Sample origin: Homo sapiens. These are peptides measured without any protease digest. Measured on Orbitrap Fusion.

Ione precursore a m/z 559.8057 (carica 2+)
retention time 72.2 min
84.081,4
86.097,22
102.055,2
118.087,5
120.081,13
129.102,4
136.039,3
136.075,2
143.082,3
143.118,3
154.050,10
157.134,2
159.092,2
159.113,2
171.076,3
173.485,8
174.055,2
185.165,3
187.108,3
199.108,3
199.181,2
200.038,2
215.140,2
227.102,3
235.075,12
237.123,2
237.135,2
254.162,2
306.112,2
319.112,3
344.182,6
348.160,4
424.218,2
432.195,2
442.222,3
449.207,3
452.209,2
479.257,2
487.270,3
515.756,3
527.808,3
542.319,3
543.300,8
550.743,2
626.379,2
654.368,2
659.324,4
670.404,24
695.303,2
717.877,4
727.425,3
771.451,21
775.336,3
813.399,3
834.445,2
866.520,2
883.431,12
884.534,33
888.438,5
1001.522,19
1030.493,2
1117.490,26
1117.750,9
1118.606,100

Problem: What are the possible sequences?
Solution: SM(+15.99)ITPRWIV
Conf.: secure
Competing matches: n/a

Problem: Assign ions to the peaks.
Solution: 1118.606 = p, 884.534 = y7, 670.404 = y5, 86.097 = immonium L/I, 771.451 = y6, 1001.522 = b8, 235.075 = b2, 888.438 = b7, 118.087 = y1, 348.160 = b3, 449.207 = b4, 171.076 = b2-CH4SO, 527.808 = p-CH4SO++, 159.092 = immonium W, 866.520 = y7-H2O

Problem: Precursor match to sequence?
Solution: Error in ppm: +1.3 (calculated m/z 559.8050).

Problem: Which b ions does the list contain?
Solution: b2, b3, b4, b7 and b8.

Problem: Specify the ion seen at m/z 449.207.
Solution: mz=449.207; ion=b4; description=the first 4 residues (SMIT), charge 1+